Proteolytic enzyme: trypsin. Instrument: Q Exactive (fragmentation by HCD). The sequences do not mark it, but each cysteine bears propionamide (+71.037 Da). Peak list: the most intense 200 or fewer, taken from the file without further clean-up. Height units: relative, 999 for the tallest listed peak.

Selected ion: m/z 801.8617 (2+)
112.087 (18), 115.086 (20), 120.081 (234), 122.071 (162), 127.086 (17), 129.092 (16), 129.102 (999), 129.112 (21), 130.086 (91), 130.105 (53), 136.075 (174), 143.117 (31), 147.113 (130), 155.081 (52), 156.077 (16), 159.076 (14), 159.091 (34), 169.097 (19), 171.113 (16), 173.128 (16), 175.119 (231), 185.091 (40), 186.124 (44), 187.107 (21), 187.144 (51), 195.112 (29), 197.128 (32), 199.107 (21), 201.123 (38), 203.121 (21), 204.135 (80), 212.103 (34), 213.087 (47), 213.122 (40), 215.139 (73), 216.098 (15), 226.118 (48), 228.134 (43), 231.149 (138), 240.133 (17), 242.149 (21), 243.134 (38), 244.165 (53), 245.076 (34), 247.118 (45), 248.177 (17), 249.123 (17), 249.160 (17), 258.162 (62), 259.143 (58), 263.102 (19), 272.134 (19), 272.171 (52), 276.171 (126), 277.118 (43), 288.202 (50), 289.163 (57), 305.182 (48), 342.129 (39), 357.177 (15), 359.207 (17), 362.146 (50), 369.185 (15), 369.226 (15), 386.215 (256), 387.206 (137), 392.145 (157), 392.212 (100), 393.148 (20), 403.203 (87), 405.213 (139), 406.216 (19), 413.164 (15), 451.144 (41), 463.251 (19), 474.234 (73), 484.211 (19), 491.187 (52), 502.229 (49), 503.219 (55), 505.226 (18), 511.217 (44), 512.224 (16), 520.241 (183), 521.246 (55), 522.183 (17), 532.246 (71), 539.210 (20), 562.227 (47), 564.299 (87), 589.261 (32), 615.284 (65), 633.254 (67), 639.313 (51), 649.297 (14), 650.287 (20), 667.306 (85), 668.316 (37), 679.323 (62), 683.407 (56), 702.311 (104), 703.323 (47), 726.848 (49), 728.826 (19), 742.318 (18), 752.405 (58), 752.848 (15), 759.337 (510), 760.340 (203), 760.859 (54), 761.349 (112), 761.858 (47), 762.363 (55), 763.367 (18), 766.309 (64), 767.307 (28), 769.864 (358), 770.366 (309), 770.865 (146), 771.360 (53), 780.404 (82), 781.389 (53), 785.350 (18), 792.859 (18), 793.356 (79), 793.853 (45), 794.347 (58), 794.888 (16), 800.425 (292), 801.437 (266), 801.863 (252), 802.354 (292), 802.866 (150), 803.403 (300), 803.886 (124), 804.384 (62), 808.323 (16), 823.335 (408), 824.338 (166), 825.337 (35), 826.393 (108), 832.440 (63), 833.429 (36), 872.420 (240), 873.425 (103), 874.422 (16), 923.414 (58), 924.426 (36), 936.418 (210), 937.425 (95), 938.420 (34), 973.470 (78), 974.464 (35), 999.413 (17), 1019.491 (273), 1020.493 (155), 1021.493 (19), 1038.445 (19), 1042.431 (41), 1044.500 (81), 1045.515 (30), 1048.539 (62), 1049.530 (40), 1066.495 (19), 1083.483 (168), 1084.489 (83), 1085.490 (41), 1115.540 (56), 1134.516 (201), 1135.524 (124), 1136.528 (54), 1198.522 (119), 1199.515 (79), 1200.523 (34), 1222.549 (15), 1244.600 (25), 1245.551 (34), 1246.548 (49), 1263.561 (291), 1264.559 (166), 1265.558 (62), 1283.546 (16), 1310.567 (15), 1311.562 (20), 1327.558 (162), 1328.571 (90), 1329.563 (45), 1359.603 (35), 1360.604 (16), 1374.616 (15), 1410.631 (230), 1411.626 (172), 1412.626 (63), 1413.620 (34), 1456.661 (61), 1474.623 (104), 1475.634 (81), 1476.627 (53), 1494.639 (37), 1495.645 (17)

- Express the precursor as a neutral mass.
  A neutral mass of 1601.709 Da follows from (m/z − 1.00728) × 2.

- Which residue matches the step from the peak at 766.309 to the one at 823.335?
  Delta = 57.026; match: glycine (G) (residue mass 57.021).

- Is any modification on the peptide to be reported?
  Yes, list oxidation on M9.

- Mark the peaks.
  imm. R-NH3 (112.087), imm. F (120.081), imm. R (129.112), y(1) (175.119), a(2) (248.177), b(2)-H2O (258.162), b(2)-NH3 (259.143), y(2)-NH3 (272.134), b(2) (276.171), y(2) (289.163), b(3)-H2O (387.206), int. FED (392.145), int. FED isotope (393.148), y(3) (403.203), b(3) (405.213), b(3) isotope (406.216), b(4)-H2O (502.229), b(4)-NH3 (503.219), int. EDFL (505.226), b(4) (520.241), b(4) isotope (521.246), y(4) (532.246), int. FEDF (539.210), y(5)-CH4SO (615.284), a(5) (639.313), b(5)-H2O (649.297), b(5)-NH3 (650.287), b(5) (667.306), y(6)-CH4SO (702.311), y(7)-CH4SO (759.337), y(7)-CH4SO isotope (760.340), y(7)-CH4SO 2nd isotope (761.349), y(6) (766.309), y(6) isotope (767.307), parent-CH4SO++ (769.864), parent-CH4SO++ isotope (770.366), parent-CH4SO++ 2nd isotope (770.865), parent-H2O++ (792.859), parent-NH3++ (793.356), parent-NH3++ isotope (793.853), parent-NH3++ 2nd isotope (794.347), parent++ (801.863), y(7) (823.335), y(7) isotope (824.338), y(7) 2nd isotope (825.337), y(8)-CH4SO (872.420), y(8)-CH4SO isotope (873.425), y(8)-CH4SO 2nd isotope (874.422), y(8) (936.418), y(8) isotope (937.425), y(8) 2nd isotope (938.420), y(9)-CH4SO (1019.491), y(9)-CH4SO isotope (1020.493), y(9)-CH4SO 2nd isotope (1021.493), y(9) (1083.483), y(9) isotope (1084.489), y(9) 2nd isotope (1085.490), y(10)-CH4SO (1134.516), y(10)-CH4SO isotope (1135.524), b(10)-CH4SO (1136.528), y(10) (1198.522), y(10) isotope (1199.515), y(10) 2nd isotope (1200.523), y(11)-CH4SO (1263.561), y(11)-CH4SO isotope (1264.559), y(11)-CH4SO 2nd isotope (1265.558), y(11) (1327.558), y(11) isotope (1328.571), y(11) 2nd isotope (1329.563), y(12)-CH4SO (1410.631), y(12)-CH4SO isotope (1411.626), y(12)-CH4SO 2nd isotope (1412.626), y(12)-CH4SO 3rd isotope (1413.620), y(12) (1474.623), y(12) isotope (1475.634), y(12) 2nd isotope (1476.627)

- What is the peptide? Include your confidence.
  KFEDFLGSM[Oxidation]ENNR
Reliability: very high